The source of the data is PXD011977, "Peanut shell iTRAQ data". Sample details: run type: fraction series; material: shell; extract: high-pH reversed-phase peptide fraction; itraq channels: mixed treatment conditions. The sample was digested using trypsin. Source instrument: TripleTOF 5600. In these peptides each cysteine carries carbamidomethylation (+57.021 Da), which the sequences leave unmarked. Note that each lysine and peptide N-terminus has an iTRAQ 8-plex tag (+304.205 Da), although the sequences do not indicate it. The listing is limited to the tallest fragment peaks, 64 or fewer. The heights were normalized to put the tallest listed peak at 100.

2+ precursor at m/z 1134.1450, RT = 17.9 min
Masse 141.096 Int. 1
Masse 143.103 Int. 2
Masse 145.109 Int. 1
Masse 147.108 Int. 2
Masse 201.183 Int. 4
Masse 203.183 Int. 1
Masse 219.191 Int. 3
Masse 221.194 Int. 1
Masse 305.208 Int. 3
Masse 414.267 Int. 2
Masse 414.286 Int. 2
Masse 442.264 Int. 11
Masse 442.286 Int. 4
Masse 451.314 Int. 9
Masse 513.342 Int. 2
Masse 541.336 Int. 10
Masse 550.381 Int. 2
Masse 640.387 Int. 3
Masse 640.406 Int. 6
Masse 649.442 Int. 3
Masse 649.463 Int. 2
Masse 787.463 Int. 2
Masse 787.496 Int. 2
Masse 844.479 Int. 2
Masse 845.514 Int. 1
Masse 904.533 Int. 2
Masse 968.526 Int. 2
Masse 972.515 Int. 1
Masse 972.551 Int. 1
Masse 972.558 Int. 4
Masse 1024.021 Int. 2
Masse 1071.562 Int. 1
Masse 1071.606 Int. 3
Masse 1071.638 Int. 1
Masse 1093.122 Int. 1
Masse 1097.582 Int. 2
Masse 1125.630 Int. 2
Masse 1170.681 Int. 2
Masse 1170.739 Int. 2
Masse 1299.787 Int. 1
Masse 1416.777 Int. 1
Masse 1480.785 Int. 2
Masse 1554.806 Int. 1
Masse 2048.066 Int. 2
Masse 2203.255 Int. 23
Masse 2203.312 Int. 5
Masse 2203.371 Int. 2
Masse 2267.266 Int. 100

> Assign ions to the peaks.
* 451.314 = y(1) +K
* 550.381 = y(2) +V
* 649.463 = y(3) +V
* 968.526 = y(6) +GM(ox)D
* 1097.582 = y(7) +E
* 1480.785 = y(11)
* 442.264 = b(1) +H
* 541.336 = b(2) +V
* 640.406 = b(3) +V
* 787.463 = b(4) +F
* 844.479 = b(5) +G
* 972.558 = b(6) +Q
* 1071.638 = b(7) +V
* 1170.681 = b(8) +V
* 904.533 = y(6)-CH4SO
* 1554.806 = b(12)-CH4SO
* 414.267 = a(1)
* 513.342 = a(2)
* 1125.630 = p-NH3++
* 305.208 = tag ion

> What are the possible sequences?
{"HVVFGQVVEGM(ox)DVVK": "confident, 99%"}

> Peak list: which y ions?
y1, y2, y3, y6, y7 and y11.

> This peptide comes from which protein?
Peptidyl-prolyl cis-trans isomerase (Ahy_A03g016268, A0A0A6ZDN9), residues 133 to 147.

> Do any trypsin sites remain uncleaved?
There are none.